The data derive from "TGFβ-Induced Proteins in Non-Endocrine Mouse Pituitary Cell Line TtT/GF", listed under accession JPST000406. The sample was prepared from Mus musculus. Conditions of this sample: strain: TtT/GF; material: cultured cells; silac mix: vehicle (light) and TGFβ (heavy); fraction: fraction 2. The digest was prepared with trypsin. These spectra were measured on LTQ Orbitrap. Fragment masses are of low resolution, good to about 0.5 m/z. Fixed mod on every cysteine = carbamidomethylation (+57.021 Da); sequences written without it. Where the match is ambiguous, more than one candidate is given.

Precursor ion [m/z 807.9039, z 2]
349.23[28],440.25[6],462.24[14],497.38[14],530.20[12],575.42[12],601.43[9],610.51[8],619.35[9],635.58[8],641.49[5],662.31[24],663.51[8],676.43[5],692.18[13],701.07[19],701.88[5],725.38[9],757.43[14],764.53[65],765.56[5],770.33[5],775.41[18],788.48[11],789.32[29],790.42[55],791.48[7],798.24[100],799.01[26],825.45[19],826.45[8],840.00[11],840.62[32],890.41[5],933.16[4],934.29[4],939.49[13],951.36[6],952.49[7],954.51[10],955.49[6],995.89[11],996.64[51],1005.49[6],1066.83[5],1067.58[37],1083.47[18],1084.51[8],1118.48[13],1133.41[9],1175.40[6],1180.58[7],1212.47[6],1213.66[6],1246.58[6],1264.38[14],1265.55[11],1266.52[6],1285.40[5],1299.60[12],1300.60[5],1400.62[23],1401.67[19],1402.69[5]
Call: FASEIAGVDDLGTTGR(+6) - 99%
Mods: a heavy SILAC label on R16
Monoisotopic mass: 1613.7992 Da
Error: -3.7 ppm
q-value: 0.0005
Protein match: NADH-ubiquinone oxidoreductase 75 kDa subunit, mitochondrial (Ndufs1, Q91VD9)
Residues: 185-200
Fragment matches: 440.25 (y4) | 497.38 (y5) | 530.20 (b5-H2O) | 601.43 (b6-H2O) | 610.51 (y6) | 619.35 (b6) | 676.43 (b7) | 725.38 (y7) | 757.43 (b8-H2O) | 775.41 (b8) | 840.62 (y8) | 890.41 (b9) | 939.49 (y9) | 996.64 (y10) | 1005.49 (b10) | 1067.58 (y11) | 1118.48 (b11) | 1175.40 (b12) | 1180.58 (y12)